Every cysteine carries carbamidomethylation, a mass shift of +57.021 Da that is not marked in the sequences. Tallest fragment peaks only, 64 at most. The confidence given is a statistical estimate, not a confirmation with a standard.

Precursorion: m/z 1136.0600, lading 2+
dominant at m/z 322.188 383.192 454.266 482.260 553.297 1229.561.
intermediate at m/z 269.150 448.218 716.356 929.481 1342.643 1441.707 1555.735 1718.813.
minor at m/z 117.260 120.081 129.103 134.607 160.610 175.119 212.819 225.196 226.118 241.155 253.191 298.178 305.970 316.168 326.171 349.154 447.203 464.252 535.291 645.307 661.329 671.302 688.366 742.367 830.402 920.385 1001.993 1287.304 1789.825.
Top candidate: (+26)-LEGGVAYNVIPATMSASFDFR
Confidence: fairly high
Share of listed intensity explained: 90%
Bonds covered: 12 of 20
Species: Homo sapiens
Identified fragments: {"175.119": "y1", "322.188": "y2", "671.302": "y5", "1229.561": "y11", "1342.643": "y12", "1441.707": "y13", "1555.735": "y14", "1718.813": "y15", "1789.825": "y16", "1001.993": "y19^2", "269.150": "b2", "326.171": "b3", "383.192": "b4", "482.260": "b5", "553.297": "b6", "716.356": "b7", "830.402": "b8", "929.481": "b9", "464.252": "b5-H2O", "535.291": "b6-H2O", "241.155": "a2", "298.178": "a3", "454.266": "a5", "688.366": "a7", "448.218": "int(VAYN)", "120.081": "imm. F"}

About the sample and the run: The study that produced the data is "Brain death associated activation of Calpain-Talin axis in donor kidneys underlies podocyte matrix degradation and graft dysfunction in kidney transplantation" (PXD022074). Derived from Homo sapiens. Experimental condition: run type: fraction series; material: kidney cortex biopsy, pooled; fraction: gel slice 15. Protein cleavage by trypsin. The mass spectrometer was Q Exactive HF.